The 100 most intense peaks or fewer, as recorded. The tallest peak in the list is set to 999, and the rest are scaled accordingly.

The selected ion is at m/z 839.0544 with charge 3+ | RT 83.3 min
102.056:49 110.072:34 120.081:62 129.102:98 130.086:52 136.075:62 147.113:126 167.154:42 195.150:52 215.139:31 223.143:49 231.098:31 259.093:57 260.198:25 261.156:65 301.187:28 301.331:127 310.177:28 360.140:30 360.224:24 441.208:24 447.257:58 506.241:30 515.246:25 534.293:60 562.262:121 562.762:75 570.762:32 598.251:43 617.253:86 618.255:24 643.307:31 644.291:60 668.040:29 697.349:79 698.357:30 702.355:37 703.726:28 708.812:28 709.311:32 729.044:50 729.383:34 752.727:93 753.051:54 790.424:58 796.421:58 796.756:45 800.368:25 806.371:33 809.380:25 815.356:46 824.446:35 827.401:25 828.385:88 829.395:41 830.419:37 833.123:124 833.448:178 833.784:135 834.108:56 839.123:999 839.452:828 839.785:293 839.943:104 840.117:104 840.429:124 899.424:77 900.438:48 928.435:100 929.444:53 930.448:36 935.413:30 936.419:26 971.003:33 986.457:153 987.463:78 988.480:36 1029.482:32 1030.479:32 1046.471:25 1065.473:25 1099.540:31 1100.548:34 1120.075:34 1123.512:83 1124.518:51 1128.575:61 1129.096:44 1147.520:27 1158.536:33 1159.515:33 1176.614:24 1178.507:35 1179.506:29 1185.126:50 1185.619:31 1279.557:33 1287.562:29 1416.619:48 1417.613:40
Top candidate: SREEDPTLTEEEISAMYSSVNK (near certain, 99%)
Precursor error: -0.7 ppm; Cleavages seen: 16 of 21; Organism: Mus musculus
Matched peaks: imm. E at 102.056, y1-18 at 129.102, y1-17 at 130.086, imm. Y at 136.075, y1 at 147.113, y2 at 261.156, int(TEE) at 360.140, y3 at 360.224, y8-18(2+) at 441.208, y4 at 447.257, b9-18(2+) at 506.241, b9(2+) at 515.246, y5 at 534.293, b10-18(2+) at 570.762, b5 at 617.253, b5 M+1 at 618.255, b11(2+) at 644.291, y6 at 697.349, y6 M+1 at 698.357, b12(2+) at 708.812, b12(2+) M+1 at 709.311, b14-17(2+) at 800.368, b7 at 815.356, y7 at 828.385, y7 M+1 at 829.395, y8 at 899.424, a8 at 900.438, b8 at 928.435, b8 M+1 at 929.444, b8 M+2 at 930.448, y9 at 986.457, y9 M+1 at 987.463, b9 at 1029.482, b9 M+1 at 1030.479, y10 at 1099.540, y10 M+1 at 1100.548, b10 at 1158.536, b11 at 1287.562, b12 at 1416.619, b12 M+1 at 1417.613

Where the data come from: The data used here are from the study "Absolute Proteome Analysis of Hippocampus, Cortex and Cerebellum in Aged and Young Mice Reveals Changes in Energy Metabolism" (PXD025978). organism=Mus musculus. Experimental condition: strain: C57BL/10J; extract: SDS lysate, MED FASP LysC and trypsin digest. Cleavage enzyme: trypsin. Fragmentation: HCD; instrument: Q Exactive HF.